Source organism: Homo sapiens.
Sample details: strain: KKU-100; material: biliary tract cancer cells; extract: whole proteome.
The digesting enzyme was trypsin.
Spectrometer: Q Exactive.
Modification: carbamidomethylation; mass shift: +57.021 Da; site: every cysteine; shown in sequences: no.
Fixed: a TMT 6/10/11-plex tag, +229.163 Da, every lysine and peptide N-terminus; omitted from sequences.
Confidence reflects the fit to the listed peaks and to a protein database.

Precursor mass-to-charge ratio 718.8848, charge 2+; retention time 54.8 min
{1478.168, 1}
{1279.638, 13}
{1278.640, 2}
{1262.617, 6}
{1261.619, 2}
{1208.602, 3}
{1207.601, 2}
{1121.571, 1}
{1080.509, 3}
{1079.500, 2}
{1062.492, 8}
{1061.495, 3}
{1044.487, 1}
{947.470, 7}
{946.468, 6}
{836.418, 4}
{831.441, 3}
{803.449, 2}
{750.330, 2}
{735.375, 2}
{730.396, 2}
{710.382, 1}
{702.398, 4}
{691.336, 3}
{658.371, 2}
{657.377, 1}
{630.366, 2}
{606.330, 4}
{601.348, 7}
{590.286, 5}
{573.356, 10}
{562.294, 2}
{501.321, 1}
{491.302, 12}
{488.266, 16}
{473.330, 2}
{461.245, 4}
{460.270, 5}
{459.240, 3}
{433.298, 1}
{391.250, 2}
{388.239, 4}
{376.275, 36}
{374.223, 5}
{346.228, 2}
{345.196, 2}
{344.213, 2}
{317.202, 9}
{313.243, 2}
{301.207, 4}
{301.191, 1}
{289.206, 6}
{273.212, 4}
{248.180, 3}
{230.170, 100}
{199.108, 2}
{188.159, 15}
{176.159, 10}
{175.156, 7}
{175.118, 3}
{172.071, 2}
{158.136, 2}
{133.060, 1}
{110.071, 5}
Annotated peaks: y1+ 376.275 | y2+ 491.302 | y3+ 606.330 | y4+ 735.375 | y5+ 836.418 | b1+ 317.202 | b2+ 374.223 | b3+ 488.266 | b4+ 601.348 | b5+ 702.398 | b6+ 831.441 | b7+ 946.468 | b8+ 1061.495 | a1+ 289.206 | a2+ 346.228 | a3+ 460.270 | a4+ 573.356 | a6+ 803.449 | tag ion 230.170 | b7+ M+1 947.470
Top candidate: SGNLTEDDK (prob. 0.99)
Precursor mass error: -0.7 ppm; Explained intensity: 62%; Backbone bonds with an ion: 8 of 8; Protein: Plastin-3 (PLS3, P13797); Precursor neutral mass: 1435.755 Da; Order taken from the database: none